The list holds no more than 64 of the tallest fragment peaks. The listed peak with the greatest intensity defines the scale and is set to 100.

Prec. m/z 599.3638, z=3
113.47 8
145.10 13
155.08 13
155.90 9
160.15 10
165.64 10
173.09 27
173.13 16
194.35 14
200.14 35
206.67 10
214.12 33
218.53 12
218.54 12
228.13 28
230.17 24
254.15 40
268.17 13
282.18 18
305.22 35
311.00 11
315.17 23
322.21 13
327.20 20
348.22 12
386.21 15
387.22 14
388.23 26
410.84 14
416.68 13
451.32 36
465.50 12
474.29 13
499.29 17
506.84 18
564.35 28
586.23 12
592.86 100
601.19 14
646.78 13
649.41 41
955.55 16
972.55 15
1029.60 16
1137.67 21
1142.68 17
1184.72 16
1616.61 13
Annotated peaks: 451.32 is y1, 506.84 is y3^2+, 564.35 is y4^2+, 1184.72 is y5, 592.86 is y5^2+, 649.41 is y6^2+, 173.09 is b2, 386.21 is b4, 499.29 is b5, 155.08 is b2-H2O, 254.15 is b3-H2O, 145.10 is a2, 315.17 is internal-TVN, 327.20 is internal-VNL, 305.22 is intact tag
Candidates:
#1 ATVNLLGDEK(+304.21)K(+304.21), 0.99
Modifications: a TMTpro tag on K10 and a TMTpro tag on K11 | Chemical formula: C67[13C]14H140N16[15N]4O24 | Intensity explained: 46% | Bond coverage: 7 of 10 | Measured neutral mass: 1795.070 Da | Residues whose order the peaks leave open: A1-T2, V3-N4, E9-K10

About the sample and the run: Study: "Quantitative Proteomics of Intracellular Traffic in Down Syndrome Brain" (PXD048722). The material is from Mus musculus. Conditions of this sample: strain: Ts65Dn x B6C3F1 offspring; material: cerebral cortex synaptic fraction; extract: Triton-insoluble synaptic fraction. Peptides were generated by digestion with trypsin. Spectra were acquired on Orbitrap Fusion.